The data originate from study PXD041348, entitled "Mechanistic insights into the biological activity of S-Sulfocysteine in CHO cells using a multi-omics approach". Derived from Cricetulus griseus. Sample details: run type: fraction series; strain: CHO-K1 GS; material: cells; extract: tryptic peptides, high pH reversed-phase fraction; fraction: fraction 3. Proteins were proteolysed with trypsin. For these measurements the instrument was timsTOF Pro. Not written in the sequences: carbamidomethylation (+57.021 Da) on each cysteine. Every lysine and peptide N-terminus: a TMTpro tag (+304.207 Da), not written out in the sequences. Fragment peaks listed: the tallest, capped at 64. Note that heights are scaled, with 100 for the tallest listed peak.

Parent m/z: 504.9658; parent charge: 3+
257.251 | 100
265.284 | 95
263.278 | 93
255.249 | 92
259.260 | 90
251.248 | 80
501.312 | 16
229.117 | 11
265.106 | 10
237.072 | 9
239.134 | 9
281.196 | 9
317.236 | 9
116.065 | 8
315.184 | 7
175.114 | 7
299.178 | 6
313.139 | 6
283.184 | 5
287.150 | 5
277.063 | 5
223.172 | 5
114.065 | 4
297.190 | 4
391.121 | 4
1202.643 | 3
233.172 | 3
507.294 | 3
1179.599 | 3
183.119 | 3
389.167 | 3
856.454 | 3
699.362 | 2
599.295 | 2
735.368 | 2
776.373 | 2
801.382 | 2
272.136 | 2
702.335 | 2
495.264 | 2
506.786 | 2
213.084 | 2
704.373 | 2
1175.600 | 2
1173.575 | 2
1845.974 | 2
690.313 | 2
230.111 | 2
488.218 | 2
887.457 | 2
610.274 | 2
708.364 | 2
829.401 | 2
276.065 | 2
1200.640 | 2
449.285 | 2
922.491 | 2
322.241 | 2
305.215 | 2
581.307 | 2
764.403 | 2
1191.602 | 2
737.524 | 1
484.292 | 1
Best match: KCDVLNR
Estimated confidence: 85%
Other contenders: none
Modifications: only the fixed ones
Monoisotopic mass: 1511.8739 Da
Explained intensity: 4%
Cleavages seen: 3 of 6
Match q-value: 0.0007
Observed mass: 1511.876 Da
Order taken from the database: V4-R7
Peak assignments:
501.31	y4
776.37	y6
272.14	y2-NH3
506.79	b3++
449.29	b2++
305.22	cleaved tag
737.52	b1
484.29	y4-NH3